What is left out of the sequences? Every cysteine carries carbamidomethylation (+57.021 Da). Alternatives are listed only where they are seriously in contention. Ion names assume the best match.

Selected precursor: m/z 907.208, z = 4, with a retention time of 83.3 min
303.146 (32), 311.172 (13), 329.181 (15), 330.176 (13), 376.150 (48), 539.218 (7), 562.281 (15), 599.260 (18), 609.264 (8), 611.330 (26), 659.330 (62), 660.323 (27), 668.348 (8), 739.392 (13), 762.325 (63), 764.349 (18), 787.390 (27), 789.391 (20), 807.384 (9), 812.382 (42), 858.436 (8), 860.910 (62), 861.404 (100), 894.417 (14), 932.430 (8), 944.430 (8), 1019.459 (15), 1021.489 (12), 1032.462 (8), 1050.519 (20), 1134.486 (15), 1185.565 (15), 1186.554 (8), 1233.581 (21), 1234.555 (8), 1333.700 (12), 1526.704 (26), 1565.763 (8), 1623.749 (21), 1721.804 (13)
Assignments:
* 303.15 = y2 +FH
* 807.38 = y8
* 944.43 = y9 +H
* 1526.70 = y14
* 1623.75 = y15 +P
* 812.38 = y15 2+
* 860.91 = y16 2+ +P
* 329.18 = b3 +LNT
* 1333.70 = b13
* 311.17 = b3-H2O
* 609.26 = int PTHASD
First choice: LNTLGLLPTHASDWVSSLPPPQEVEHSGGGFVFH
Match confidence: low, 60%
Neutral mass: 3624.803 Da

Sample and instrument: The sample under study is from Arabidopsis thaliana. Conditions of this sample: strain: Col-0; material: roots; treatment: naphthyl acetic acid; dose: 5 µM; time: 3 days after treatment (17 days growth); medium: 0.3x Murashige and Skoog, 1% sucrose, liquid; extract: anti-GFP co-immunoprecipitation of crosslinked microsomes. Enzymatic digestion was performed using trypsin. Source instrument: Q Exactive.